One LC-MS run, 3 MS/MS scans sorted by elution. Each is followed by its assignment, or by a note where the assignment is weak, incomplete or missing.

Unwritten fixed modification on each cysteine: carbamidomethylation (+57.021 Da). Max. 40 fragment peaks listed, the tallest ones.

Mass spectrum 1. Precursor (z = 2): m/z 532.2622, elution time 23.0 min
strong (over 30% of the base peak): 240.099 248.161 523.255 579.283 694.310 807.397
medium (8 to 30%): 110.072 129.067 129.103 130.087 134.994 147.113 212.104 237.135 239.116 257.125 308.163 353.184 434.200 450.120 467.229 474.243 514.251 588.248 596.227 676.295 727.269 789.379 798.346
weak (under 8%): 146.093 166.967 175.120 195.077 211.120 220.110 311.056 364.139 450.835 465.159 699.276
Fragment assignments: y1-H2O+ 129.103, y1-NH3+ 130.087, y1+ 147.113, y2+ 248.161, parent-H2O++ 523.255
Suggested sequence: KQLDESDTK [50%]; alternatively none of these [50%]

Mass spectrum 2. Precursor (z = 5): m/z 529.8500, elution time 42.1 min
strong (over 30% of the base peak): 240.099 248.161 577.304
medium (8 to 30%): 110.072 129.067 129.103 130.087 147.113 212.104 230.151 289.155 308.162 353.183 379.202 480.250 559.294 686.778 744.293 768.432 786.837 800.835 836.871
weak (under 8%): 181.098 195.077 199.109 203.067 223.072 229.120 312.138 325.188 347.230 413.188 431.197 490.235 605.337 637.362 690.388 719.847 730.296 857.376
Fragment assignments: immonium H 110.072, y1-H2O+ 129.103, y1-NH3+ 130.087, y1+ 147.113, y3-H2O++ 181.098, int PT 199.109, int DS 203.067, int LD 229.120, y2-H2O+ 230.151, y2+ 248.161, y5++ 289.155, y3+ 379.202, int PTMT 431.197, y4+ 480.250, y5-H2O+ 559.294, y5+ 577.304, y6+ 690.388
Suggested sequence: QLDSCVTKCVDDHM(+15.99)HLIPTMTK [90%]

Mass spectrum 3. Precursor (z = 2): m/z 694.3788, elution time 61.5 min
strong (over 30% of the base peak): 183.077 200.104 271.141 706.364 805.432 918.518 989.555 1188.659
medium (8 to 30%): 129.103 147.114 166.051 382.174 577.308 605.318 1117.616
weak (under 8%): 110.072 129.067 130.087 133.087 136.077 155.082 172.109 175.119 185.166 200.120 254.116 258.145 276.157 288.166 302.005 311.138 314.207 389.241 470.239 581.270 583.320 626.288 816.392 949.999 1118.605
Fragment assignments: y1-H2O+ 129.103, y1-NH3+ 130.087, y1+ 147.114, a2+ 172.109, b2-NH3+ 183.077, b2+ 200.104, b3-NH3+ 254.116, y2-H2O+ 258.145, b3+ 271.141, y2+ 276.157, int LVT 314.207, b4-NH3+ 382.174, y3+ 389.241, b5+ 470.239, b6+ 583.320, y5+ 605.318, y6+ 706.364, y7+ 805.432, y8+ 918.518, y9+ 989.555, y10+ 1117.616, y11+ 1188.659
Suggested sequence: AQAQALVTSELEK [99%]

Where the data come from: The sample analysed here came from Homo sapiens. Frag. method: HCD.